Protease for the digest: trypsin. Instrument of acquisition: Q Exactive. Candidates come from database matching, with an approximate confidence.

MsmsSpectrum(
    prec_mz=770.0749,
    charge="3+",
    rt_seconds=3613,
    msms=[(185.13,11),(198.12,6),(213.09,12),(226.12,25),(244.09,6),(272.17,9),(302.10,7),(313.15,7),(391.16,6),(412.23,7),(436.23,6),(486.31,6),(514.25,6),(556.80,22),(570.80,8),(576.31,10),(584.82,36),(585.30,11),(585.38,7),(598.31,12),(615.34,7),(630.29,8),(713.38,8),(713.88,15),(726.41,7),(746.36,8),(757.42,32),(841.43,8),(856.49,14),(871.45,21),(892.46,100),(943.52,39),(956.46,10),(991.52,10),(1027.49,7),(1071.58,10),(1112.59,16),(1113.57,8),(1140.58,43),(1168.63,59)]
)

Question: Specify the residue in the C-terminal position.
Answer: Arginine, symbol R.

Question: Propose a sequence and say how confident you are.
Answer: RPSAWKDDALPQSVGDVTLPR (0.99)

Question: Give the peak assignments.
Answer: y2 272.17, y4 486.31, y5 585.38, y7 757.42, y8 856.49, y9 943.52, y10 1071.58, y11 1168.63, y11++ 584.82, b4 412.23, b5 598.31, b6 726.41, b7 841.43, b8 956.46, b9 1027.49, b9++ 514.25, b10 1140.58, b10++ 570.80, y11-NH3++ 576.31, a10 1112.59, internal AL 185.13, internal PQ-CO 198.12, internal PQ 226.12, internal DDA 302.10, internal PQS 313.15

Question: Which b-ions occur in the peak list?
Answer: b4, b5, b6, b7, b8, b9 and b10.